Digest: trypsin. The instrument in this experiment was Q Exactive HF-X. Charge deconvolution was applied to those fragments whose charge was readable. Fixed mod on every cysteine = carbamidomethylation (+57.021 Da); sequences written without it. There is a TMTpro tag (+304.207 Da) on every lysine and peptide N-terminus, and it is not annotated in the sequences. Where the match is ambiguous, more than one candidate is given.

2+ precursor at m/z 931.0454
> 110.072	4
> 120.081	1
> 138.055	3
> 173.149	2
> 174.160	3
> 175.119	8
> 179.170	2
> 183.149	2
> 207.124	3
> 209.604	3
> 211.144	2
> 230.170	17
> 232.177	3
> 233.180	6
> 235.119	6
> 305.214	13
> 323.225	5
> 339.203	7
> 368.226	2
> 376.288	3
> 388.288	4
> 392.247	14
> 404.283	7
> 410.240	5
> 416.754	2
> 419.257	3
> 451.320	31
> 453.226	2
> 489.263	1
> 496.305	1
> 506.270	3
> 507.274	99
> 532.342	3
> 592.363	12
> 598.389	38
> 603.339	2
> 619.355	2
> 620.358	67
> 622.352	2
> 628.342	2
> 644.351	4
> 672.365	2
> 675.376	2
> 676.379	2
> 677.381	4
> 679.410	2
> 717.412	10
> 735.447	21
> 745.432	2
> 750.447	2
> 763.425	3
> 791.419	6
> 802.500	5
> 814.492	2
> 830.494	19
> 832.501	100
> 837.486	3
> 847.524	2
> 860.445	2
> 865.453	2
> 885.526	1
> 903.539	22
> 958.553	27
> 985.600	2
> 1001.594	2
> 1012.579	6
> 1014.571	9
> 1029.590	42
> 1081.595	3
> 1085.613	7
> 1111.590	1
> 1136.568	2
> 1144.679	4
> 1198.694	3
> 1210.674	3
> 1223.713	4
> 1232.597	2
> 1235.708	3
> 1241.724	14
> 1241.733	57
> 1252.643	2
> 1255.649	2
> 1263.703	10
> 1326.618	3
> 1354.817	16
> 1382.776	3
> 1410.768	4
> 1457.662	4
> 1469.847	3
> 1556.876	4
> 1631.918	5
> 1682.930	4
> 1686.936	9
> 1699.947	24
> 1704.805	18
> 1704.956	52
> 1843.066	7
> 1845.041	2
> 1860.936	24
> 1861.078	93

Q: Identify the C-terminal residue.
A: Lysine, K.

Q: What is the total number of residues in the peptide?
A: Number of residues: 11.

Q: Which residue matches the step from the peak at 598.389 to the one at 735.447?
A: The gap comes to 137.058. The residue that fits is histidine (H), residue mass 137.059.

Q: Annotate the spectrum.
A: 451.320 y1 +K; 598.389 y2 +F; 735.447 y3 +H; 832.501 y4 +P; 903.539 y5 +A; 1144.679 y7 +IQ; 1241.733 y8 +P; 1354.817 y9 +I; 1469.847 y10 +D; 392.247 b1 +S; 507.274 b2 +D; 620.358 b3 +I; 717.412 b4 +P; 830.494 b5 +I; 958.553 b6 +Q; 1029.590 b7 +A; 1263.703 b9 +PH; 1410.768 b10 +F; 814.492 y4-H2O; 1014.571 y6-NH3; 489.263 b2-H2O; 592.363 a3; 802.500 a5; 1001.594 a7; 1235.708 a9; 1382.776 a10; 1861.078 precursor; 183.149 IP-CO internal; 207.124 PH-CO internal; 211.144 IP internal; 235.119 PH internal; 339.203 PIQ internal; 410.240 PIQA internal; 453.226 APHF internal; 644.351 PIQAPH internal; 110.072 imm(H); 120.081 imm(F); 305.214 cleaved tag

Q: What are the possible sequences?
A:
#1 SDIPIQAPHFK (confident)

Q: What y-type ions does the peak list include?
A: y1, y2, y3, y4, y5, y7, y8, y9 and y10.

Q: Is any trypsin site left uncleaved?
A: None were missed.

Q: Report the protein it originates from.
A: Titin (TTN, A0A9F5I8Y1), residues 30215 to 30225.

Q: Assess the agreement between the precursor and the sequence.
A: The computed m/z is 931.0450; the error is therefore +0.4 ppm.